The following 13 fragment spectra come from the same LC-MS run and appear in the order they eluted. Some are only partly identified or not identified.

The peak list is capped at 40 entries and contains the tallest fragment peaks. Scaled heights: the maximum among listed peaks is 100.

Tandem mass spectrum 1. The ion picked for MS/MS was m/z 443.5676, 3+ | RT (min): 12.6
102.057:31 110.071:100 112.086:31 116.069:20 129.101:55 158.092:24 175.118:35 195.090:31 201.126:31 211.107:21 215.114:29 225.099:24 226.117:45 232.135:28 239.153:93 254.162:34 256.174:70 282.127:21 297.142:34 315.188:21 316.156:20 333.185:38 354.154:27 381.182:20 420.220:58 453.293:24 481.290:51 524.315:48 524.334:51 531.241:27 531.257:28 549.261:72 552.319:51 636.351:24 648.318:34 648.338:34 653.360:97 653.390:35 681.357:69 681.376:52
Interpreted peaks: 239.153 [b2-NH3]; 549.261 [y5]; 256.174 [b2]; 420.220 [y4]; 681.376 [b6]; 481.290 [b4]; 552.319 [b5]; 226.117 [int PQ]; 333.185 [y3]; 175.118 [y1]; 648.338 [y6]; 254.162 [int RP]; 112.086 [R-NH3 immonium]; 215.114 [y2-NH3]; 531.257 [y5-H2O]; 158.092 [y1-NH3]; 453.293 [a4]; 316.156 [y3-NH3]
Best candidate: VRPQAEVESTGR
Estimated confidence: 99%
Next best: none close
Calculated monoisotopic mass: 1327.6844 Da
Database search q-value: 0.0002
Organism: Mus musculus
Order not shown by the fragments: V1-R2, P3-Q4, T10-G11

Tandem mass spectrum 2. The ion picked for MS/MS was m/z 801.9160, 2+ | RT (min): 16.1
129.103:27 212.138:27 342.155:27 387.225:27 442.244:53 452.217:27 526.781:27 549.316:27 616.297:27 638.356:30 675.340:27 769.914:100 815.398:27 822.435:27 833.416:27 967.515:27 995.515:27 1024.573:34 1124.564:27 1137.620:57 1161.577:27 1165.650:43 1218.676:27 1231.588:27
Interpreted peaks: 769.914 [prec-CH4SO^2]; 442.244 [b4]; 1165.650 [b11]; 638.356 [b6]; 129.103 [y1-H2O]; 526.781 [b10^2]; 995.515 [b9]; 1161.577 [y11]
Best candidate: VADRPVTQQGLSGM[Oxidation]K
Estimated confidence: 90%
Next best: none close
Calculated monoisotopic mass: 1601.8195 Da
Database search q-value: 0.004
Organism: Mus musculus
Order not shown by the fragments: V1-R4, P5-V6, T7-Q9, S12-K15

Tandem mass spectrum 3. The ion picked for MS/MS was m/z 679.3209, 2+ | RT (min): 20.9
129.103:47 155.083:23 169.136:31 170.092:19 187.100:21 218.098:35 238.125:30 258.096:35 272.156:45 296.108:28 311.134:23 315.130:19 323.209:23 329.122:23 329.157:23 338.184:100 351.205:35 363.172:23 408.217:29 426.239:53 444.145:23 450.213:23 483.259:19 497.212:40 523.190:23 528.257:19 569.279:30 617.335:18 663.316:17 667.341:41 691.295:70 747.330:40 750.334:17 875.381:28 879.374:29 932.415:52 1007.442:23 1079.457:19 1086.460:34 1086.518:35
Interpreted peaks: 691.295 [b7]; 426.239 [y5]; 932.415 [b10]; 272.156 [y3]; 667.341 [y8]; 351.205 [int PGPV]; 1086.460 [b12]; 875.381 [b9]; 483.259 [y6]
Best candidate: GHPC[Carbamidomethyl]APAPSGPGPVG
Estimated confidence: 90%
Next best: none close
Calculated monoisotopic mass: 1356.6245 Da
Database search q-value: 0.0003
Organism: Mus musculus
Order not shown by the fragments: G1-A7, P8-S9, P11-G12, P13-G15

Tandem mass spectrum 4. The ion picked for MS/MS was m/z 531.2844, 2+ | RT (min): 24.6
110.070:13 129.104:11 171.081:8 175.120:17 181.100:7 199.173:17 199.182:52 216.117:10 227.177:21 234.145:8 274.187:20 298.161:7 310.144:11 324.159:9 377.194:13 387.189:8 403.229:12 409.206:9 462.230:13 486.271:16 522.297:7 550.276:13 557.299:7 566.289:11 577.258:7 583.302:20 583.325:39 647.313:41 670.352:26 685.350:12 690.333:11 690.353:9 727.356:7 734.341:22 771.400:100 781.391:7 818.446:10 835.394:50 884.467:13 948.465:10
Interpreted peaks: 771.400 [y7-CH4SO]; 199.182 [a2]; 835.394 [y7]; 647.313 [y5]; 670.352 [y6-CH4SO]; 734.341 [y6]; 227.177 [b2]; 274.187 [y2]; 175.120 [y1]; 550.276 [y4]; 403.229 [y3]; 948.465 [y8]; 324.159 [y5^2]
Best candidate: LLTSPM[Oxidation]EVR
Estimated confidence: 99%
Next best: none close
Calculated monoisotopic mass: 1060.5587 Da
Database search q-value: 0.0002
Organism: Mus musculus
Order not shown by the fragments: none

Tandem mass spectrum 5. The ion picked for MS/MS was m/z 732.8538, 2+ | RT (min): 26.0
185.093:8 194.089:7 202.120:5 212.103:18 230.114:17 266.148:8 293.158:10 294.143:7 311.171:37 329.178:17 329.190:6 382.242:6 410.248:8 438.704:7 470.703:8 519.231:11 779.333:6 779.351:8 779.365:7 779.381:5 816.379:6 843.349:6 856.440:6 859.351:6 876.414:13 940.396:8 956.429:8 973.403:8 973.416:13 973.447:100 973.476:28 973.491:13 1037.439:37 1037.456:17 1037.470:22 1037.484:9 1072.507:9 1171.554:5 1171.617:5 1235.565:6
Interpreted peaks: 311.171 [b3-H2O]; 212.103 [b2-H2O]; 1037.456 [y8]; 230.114 [b2]; 329.178 [b3]; 519.231 [y8^2]; 940.396 [y7]; 779.351 [y6-CH4SO]; 470.703 [y7^2]; 438.704 [y7-CH4SO^2]; 843.349 [y6]; 202.120 [a2]
Best candidate: QTVVPPPM[Oxidation]C[Carbamidomethyl]TYR
Estimated confidence: 90%
Next best: none close
Calculated monoisotopic mass: 1463.6901 Da
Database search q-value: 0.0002
Organism: Mus musculus
Order not shown by the fragments: Q1-T2, P7-R12

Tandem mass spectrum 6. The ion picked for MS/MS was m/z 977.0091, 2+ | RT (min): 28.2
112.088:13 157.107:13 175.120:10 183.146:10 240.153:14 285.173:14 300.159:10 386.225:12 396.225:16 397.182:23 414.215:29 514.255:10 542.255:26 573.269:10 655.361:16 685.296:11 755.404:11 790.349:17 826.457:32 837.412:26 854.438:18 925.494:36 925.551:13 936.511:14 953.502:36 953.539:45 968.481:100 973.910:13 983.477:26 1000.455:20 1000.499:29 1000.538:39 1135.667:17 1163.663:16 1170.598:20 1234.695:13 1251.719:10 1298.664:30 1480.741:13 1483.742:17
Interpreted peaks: 968.481 [prec-NH3^2]; 953.502 [b8]; 826.457 [a7]; 1298.664 [y12]; 414.215 [b3]; 1000.499 [y9]; 983.477 [y9-NH3]; 837.412 [b7-NH3]; 397.182 [b3-NH3]; 1170.598 [y11]; 854.438 [b7]; 790.349 [y7]; 1163.663 [b10]; 655.361 [b5]; 396.225 [int QAVP]; 112.088 [R-NH3 immonium]; 157.107 [y1-H2O]; 1234.695 [b11]; 175.120 [y1]
Best candidate: RQEQIQAVPIANC[Carbamidomethyl]QAAR
Estimated confidence: 99%
Next best: none close
Calculated monoisotopic mass: 1952.0010 Da
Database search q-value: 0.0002
Organism: Mus musculus
Order not shown by the fragments: R1-E3, Q4-I5, P9-I10, N12-A16

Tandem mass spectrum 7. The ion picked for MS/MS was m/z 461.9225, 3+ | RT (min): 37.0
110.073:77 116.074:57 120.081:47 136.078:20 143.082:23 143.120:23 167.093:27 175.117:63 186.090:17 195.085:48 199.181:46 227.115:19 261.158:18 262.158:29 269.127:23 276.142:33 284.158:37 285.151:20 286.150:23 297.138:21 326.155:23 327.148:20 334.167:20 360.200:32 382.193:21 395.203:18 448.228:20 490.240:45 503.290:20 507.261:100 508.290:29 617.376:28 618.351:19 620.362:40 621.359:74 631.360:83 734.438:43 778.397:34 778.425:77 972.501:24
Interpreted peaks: 631.360 [y5]; 110.073 [H immonium]; 778.425 [y6]; 175.117 [y1]; 120.081 [F immonium]; 972.501 [y8]; 503.290 [y4]
Best candidate: LQGLGHFQNTIR
Estimated confidence: 90%
Next best: none close
Calculated monoisotopic mass: 1382.7419 Da
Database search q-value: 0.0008
Organism: Mus musculus
Order not shown by the fragments: L1-L4, G5-H6, N9-I11

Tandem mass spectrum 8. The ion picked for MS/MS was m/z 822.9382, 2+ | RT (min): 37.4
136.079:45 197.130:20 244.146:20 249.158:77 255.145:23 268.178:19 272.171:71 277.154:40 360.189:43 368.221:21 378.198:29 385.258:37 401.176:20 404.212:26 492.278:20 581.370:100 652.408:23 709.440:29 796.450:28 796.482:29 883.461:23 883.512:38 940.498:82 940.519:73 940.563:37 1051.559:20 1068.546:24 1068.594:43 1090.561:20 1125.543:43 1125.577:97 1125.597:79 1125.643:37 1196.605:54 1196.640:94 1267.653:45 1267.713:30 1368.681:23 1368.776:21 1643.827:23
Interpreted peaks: 581.370 [y5]; 1196.640 [y13]; 1125.597 [y12]; 249.158 [a2]; 940.519 [y10]; 272.171 [y2]; 1267.653 [y14]; 136.079 [Y immonium]; 360.189 [b3-H2O]; 1068.594 [y11]; 277.154 [b2]; 883.512 [y9]; 385.258 [y3]; 378.198 [b3]; 796.482 [y8]; 709.440 [y7]; 255.145 [y2-NH3]; 652.408 [y6]; 1051.559 [y11-NH3]
Best candidate: YLTAAGQGSSGAPVLPR
Estimated confidence: 99%
Next best: none close
Calculated monoisotopic mass: 1643.8631 Da
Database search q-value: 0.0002
Organism: Mus musculus
Order not shown by the fragments: Y1-L2, P13-V14, P16-R17

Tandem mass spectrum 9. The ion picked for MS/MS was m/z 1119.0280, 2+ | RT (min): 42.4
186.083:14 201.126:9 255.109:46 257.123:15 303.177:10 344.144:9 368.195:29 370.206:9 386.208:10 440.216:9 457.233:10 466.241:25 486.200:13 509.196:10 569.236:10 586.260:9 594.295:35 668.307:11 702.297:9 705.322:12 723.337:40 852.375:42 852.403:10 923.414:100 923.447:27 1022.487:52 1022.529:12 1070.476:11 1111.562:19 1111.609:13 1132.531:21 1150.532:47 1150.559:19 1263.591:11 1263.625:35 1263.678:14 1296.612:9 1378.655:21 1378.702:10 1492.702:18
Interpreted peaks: 923.414 [y7]; 1022.487 [y8]; 255.109 [b3-H2O]; 852.375 [y6]; 723.337 [y5]; 594.295 [y4]; 1263.625 [y10]; 368.195 [b4-H2O]; 466.241 [y3]; 1132.531 [y9-H2O]; 1378.655 [y11]; 1150.559 [y9]; 1492.702 [y12]; 705.322 [y5-H2O]; 1070.476 [b11-NH3]; 457.233 [b5]; 386.208 [b4]; 303.177 [y2]; 440.216 [b5-NH3]; 1296.612 [b13-H2O]
Best candidate: NASLASSNNDLQVAEEQYQR
Estimated confidence: 99%
Next best: none close
Calculated monoisotopic mass: 2236.0356 Da
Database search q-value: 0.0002
Organism: Mus musculus
Order not shown by the fragments: N1-L4, S6-N8, Q19-R20

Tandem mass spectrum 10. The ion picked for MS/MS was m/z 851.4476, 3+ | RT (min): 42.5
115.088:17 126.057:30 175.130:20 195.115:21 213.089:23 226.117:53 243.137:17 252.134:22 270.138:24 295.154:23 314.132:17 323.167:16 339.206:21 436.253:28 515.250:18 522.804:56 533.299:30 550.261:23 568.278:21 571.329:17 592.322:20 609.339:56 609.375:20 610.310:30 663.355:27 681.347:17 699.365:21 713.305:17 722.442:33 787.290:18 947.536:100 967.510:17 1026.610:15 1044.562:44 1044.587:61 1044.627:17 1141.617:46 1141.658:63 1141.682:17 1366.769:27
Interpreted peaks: 947.536 [y8]; 1141.658 [y10]; 1044.587 [y9]; 522.804 [y9^2]; 609.339 [y5]; 226.117 [int PQ]; 722.442 [y6]; 436.253 [int PPQL]; 1366.769 [y12]; 213.089 [int PD]; 295.154 [y2-NH3]; 339.206 [int PQL]; 195.115 [int PP]; 568.278 [b7-H2O]; 699.365 [b8]; 592.322 [y5-NH3]; 515.250 [int PATSAS]; 571.329 [y10^2]; 681.347 [b8-H2O]; 323.167 [b4-H2O]
Best candidate: APATSASIPDTSSPQPPPQLPSIHR
Estimated confidence: 90%
Next best: none close
Calculated monoisotopic mass: 2551.3031 Da
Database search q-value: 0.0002
Organism: Mus musculus
Order not shown by the fragments: A1-I8, P9-S13, P14-Q15, P18-Q19, P21-R25

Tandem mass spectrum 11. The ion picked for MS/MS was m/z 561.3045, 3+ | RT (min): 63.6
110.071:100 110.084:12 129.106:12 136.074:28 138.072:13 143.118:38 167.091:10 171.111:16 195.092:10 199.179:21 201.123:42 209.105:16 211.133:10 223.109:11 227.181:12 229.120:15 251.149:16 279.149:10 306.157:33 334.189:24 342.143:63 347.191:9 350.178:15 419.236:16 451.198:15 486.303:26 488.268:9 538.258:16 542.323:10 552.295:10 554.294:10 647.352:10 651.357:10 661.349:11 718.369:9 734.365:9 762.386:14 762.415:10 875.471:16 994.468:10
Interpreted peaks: 110.071 [H immonium]; 342.143 [y3]; 143.118 [a2]; 306.157 [int PAH]; 334.189 [int PVH]; 171.111 [b2]; 538.258 [y5]; 554.294 [y10^2]; 994.468 [y9]; 647.352 [int PAHLLD]; 651.357 [y6]
Best candidate: GLVPAHLLDDLPVHGE
Estimated confidence: 90%
Next best: none close
Calculated monoisotopic mass: 1680.8835 Da
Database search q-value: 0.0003
Organism: Mus musculus
Order not shown by the fragments: G1-L2, V3-H6, L8-D10, P12-V13, H14-E16

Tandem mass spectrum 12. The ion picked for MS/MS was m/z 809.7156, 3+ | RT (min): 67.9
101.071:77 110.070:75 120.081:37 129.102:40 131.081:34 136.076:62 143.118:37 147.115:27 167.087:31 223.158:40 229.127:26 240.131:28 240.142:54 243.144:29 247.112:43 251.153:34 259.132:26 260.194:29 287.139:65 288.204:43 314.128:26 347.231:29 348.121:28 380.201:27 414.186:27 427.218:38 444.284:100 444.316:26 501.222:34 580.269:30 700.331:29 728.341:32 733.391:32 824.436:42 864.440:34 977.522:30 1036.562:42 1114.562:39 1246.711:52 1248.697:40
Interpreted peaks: 444.284 [y4]; 101.071 [Q immonium]; 110.070 [H immonium]; 287.139 [b3]; 136.076 [Y immonium]; 129.102 [y1-H2O]; 1114.562 [y10]; 120.081 [F immonium]; 131.081 [a2]; 864.440 [y8]; 733.391 [y7]; 977.522 [y9]; 260.194 [y2]; 347.231 [y3]; 147.115 [y1]
Best candidate: TGQYSDAINSFEHIMSMAPSLK
Estimated confidence: 90%
Next best: none close
Calculated monoisotopic mass: 2426.1246 Da
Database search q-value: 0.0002
Organism: Mus musculus
Order not shown by the fragments: T1-Q3, Y4-E12, S16-A18

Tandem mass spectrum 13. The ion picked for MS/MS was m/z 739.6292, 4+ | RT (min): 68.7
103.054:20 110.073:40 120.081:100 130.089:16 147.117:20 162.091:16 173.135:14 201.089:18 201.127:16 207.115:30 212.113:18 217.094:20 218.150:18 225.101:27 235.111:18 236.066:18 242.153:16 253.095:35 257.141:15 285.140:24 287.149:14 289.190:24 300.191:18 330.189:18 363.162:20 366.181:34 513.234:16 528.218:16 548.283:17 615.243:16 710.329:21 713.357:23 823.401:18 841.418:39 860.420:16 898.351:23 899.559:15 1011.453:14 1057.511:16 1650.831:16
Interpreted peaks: 120.081 [F immonium]; 110.073 [H immonium]; 366.181 [int LDH]; 207.115 [a2]; 289.190 [y3]; 713.357 [b6]; 217.094 [b2-H2O]; 147.117 [y1]; 218.150 [y2]; 235.111 [b2]; 300.191 [int SIV]; 330.189 [b3-H2O]; 242.153 [int GAL]; 130.089 [y1-NH3]; 1057.511 [b19^2]; 201.127 [y2-NH3]; 860.420 [b7]; 1650.831 [y16-H2O]
Best candidate: FSLLDHFQSIVSEAEDHTGALQQLAAK
Estimated confidence: 60%
Next best: anything else (confidence 40%)

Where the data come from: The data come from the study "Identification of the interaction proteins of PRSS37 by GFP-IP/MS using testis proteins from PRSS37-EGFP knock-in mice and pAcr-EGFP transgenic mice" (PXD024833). The sample was taken from Mus musculus. Sample details: material: testis; genotype: PRSS37-EGFP knock-in heterozygous; extract: anti-GFP immunoprecipitation. The digest was prepared with trypsin. Mass spectrometer: TripleTOF 5600.